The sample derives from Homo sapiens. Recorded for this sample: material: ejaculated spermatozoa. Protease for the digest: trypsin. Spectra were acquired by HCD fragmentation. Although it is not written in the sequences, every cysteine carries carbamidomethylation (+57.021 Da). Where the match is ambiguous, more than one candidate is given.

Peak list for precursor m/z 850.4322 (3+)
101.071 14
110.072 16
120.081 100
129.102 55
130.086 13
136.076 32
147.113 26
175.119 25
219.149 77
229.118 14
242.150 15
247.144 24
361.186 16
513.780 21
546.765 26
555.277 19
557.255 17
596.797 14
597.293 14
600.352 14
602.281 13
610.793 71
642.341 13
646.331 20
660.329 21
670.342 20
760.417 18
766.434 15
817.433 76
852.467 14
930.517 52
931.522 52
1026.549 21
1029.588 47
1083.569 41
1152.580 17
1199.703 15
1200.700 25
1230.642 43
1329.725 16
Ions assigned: 147.113 [y1] | 766.434 [y6] | 1026.549 [y8] | 513.780 [y8^2] | 1083.569 [y9] | 1230.642 [y10] | 247.144 [b2] | 361.186 [b3] | 546.765 [b9^2] | 610.793 [b10^2] | 660.329 [b11^2] | 129.102 [y1-18] | 130.086 [y1-17] | 602.281 [b10-17^2] | 219.149 [a2] | 101.071 [immonium Q] | 110.072 [immonium H] | 120.081 [immonium F] | 136.076 [immonium Y]
Matches: {"FVNLTHHN(+0.98)QQVFGPYYTEILK": 0.55, "FVNLTHHNQ(+0.98)QVFGPYYTEILK": 0.30}
Same sequence; the site is what is uncertain.
Protein: T-complex protein 11 homolog (TCP11, Q8WWU5)
Residues: 467-487
Protein's organism: Homo sapiens